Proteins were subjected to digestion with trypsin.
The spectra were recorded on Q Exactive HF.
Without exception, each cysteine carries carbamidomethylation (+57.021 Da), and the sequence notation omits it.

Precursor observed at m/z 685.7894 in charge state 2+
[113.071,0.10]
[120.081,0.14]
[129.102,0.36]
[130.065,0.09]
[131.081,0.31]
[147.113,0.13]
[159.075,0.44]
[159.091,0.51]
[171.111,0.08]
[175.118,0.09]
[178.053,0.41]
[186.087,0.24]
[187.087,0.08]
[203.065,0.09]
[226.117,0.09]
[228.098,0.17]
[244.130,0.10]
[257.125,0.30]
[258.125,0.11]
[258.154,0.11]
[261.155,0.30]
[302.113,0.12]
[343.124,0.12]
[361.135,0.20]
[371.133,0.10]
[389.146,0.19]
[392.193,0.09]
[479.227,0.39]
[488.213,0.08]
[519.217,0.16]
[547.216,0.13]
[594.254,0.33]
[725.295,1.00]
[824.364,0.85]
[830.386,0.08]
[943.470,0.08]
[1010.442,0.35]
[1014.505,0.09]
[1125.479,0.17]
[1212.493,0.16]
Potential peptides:
1. ASSDWVMDSMNK	99%
PTMs: none
Calculated mass: 1369.5642 Da
Mass error: +0.0 ppm
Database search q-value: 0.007
Precursor neutral mass: 1369.564 Da
Fragment assignments: 129.102 [y1-H2O] | 131.081 [a2] | 147.113 [y1] | 159.075 [b2] | 159.091 [immonium W] | 203.065 [internal SD] | 228.098 [b3-H2O] | 244.130 [y2-NH3] | 261.155 [y2] | 302.113 [internal DW] | 343.124 [b4-H2O] | 361.135 [b4] | 371.133 [internal SDW-H2O] | 389.146 [internal SDW] | 392.193 [y3] | 479.227 [y4] | 488.213 [internal SDWV] | 519.217 [a5] | 547.216 [b5] | 594.254 [y5] | 725.295 [y6] | 824.364 [y7] | 1010.442 [y8] | 1125.479 [y9] | 1212.493 [y10]